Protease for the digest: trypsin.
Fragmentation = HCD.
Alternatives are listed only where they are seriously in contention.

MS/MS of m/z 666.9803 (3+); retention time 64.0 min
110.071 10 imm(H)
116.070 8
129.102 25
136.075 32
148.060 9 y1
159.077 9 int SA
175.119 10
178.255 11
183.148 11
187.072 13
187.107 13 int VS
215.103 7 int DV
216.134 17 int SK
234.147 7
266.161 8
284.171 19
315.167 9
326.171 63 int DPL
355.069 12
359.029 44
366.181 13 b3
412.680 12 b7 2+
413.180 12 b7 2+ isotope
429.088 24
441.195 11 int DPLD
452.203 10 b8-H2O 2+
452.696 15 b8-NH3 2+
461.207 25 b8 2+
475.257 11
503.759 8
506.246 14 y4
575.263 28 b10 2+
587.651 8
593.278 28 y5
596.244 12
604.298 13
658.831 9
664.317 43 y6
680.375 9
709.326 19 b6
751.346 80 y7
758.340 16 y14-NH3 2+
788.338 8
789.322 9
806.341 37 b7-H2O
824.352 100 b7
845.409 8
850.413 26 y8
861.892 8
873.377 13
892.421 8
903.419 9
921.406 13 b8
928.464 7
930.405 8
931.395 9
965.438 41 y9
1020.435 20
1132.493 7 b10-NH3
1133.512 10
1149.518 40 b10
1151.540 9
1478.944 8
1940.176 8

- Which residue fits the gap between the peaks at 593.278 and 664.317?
  The gap is 71.039, which matches alanine (A), residue mass 71.037.

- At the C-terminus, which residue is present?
  Glutamate, written E.

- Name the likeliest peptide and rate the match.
  1) EVHTNQDPLDVSASKTEE (99%)

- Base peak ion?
  The peak at m/z 824.352 belongs to b7, i.e. the first 7 residues (EVHTNQD), charge 1+.

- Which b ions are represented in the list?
  b3, b6, b7, b8 and b10.